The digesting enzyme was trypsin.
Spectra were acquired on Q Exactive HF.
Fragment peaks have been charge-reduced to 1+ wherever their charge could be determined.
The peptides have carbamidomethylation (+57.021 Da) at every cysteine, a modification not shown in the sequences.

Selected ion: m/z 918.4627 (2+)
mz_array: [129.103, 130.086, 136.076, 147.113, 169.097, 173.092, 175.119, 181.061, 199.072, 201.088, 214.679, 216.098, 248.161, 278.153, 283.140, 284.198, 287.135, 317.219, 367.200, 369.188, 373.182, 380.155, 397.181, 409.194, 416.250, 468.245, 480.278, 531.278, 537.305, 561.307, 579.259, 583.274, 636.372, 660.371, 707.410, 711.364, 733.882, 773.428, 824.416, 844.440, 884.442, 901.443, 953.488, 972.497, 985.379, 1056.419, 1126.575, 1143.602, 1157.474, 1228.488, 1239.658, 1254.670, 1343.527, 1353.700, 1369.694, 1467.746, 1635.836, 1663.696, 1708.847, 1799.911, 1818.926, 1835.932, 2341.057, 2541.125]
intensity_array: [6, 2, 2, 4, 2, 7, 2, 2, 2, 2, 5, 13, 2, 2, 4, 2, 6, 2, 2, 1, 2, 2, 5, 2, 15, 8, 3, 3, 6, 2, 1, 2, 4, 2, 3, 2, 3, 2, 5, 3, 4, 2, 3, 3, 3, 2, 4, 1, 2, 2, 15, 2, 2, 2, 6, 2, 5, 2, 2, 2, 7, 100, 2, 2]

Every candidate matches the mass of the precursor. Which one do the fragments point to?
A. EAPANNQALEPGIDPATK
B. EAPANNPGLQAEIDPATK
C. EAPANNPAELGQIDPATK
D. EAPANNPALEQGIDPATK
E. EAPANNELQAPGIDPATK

B, sequence EAPANNPGLQAEIDPATK.

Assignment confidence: 99%
Peak annotations:
- 129.10: y1-18
- 130.09: y1-17
- 147.11: y1
- 173.09: a2
- 201.09: b2
- 248.16: y2
- 283.14: PAN internal
- 397.18: PANN internal
- 416.25: y4
- 531.28: y5
- 844.44: y8
- 972.50: y9
- 1239.66: y12
- 1353.70: y13
- 1467.75: y14
- 1635.84: y16